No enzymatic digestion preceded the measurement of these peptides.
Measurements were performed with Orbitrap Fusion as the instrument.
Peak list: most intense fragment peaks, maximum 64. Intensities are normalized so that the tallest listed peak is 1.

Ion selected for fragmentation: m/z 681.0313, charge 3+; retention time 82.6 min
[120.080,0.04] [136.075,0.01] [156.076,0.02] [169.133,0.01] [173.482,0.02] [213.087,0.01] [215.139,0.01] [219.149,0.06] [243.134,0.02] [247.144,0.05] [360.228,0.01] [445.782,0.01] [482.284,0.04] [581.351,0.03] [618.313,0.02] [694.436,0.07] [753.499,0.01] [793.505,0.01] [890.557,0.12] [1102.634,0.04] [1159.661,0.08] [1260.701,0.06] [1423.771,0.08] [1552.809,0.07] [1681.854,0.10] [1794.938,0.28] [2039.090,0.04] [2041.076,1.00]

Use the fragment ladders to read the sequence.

Neutral precursor mass: 2040.072 Da, from m/z 681.0313 at charge 3+.

Here is the y series, read from the C-terminus and starting from water plus a proton (19.018):
y1 156.076: +137.058 = H
y ion 482.284: +326.208 = a stretch of undetermined residues
y ion 581.351: +99.067 = V
y ion 694.436: +113.085 = L/I
y ion 793.505: +99.069 = V
y ion 890.557: +97.052 = P
y ion 1102.634: +212.077 = a gap that fits D + P (order open)
y ion 1159.661: +57.027 = G
y ion 1260.701: +101.040 = T
y ion 1423.771: +163.070 = Y
y ion 1552.809: +129.038 = E
y ion 1681.854: +129.045 = E
y ion 1794.938: +113.084 = L/I
Gap between the last y ion and the whole peptide (MH+): 246.14 = a gap that fits F + V (order open)

b ladder (N-terminus first), start = proton (1.007):
b2 247.144: +246.137 = a gap that fits F + V (order open)
b3 360.228: +113.084 = L/I
b5 618.313: +258.085 = tentatively E + E

From these steps alone: [246.137]LEEYTG[212.077]PVLV[326.208]H. L = Leu or Ile.

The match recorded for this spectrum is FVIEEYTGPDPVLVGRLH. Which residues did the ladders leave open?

The gap of 246.137 is FV, calculated 246.137.
The gap of 212.077 is PD, calculated 212.080.
The gap of 326.208 is GRL, calculated 326.207.
The peptide's calculated mass is 2040.068 Da.

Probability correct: 0.99
What each peak is:
mz,ion
120.080,immonium F
136.075,immonium Y
156.076,y1
213.087,int PD
215.139,int IE-CO
219.149,a2
243.134,int IE
247.144,b2
360.228,b3
445.782,y8 2+
482.284,y4
581.351,y5
618.313,b5
694.436,y6
793.505,y7
890.557,y8
1102.634,y10
1159.661,y11
1260.701,y12
1423.771,y13
1552.809,y14
1681.854,y15
1794.938,y16
2041.076,parent